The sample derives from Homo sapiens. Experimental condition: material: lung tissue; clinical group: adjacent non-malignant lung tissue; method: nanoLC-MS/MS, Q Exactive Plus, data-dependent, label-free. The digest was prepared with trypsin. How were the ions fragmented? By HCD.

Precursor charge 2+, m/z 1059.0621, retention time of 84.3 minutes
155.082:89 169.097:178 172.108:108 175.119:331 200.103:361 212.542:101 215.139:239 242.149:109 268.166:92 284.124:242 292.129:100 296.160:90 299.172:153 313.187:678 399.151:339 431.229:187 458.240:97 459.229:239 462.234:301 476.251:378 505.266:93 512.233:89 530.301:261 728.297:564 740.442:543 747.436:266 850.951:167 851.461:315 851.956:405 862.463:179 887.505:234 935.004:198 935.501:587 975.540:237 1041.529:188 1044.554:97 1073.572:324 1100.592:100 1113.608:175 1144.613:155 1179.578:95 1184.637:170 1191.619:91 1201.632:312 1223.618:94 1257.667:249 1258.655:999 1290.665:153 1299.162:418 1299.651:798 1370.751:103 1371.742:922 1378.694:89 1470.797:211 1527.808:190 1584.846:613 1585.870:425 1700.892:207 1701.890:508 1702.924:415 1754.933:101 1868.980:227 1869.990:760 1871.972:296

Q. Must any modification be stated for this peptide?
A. Yes, deamidation on Q15.

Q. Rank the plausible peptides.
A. YGAAGLGGVLGGAGQ(deam)FPLGGVAAR (0.99)

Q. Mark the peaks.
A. y1+ 175.119 | internal GAA 200.103 | internal AGL 242.149 | internal PLG 268.166 | b3+ 292.129 | internal AGLG 299.172 | internal AAGL 313.187 | y6+ 530.301 | y8+ 740.442 | y9+ 887.505 | b13+ 1044.554 | y11+ 1073.572 | y12+ 1144.613 | y13+ 1201.632 | y14+ 1258.655 | y15+ 1371.742 | y16+ 1470.797 | y17+ 1527.808 | y18+ 1584.846 | b20+ 1701.890 | y20+ 1754.933 | b22+ 1871.972

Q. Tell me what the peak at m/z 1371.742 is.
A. m/z 1371.742 is assigned as y15+, that is, the last 15 residues (LGGAGQFPLGGVAAR), charge 1+.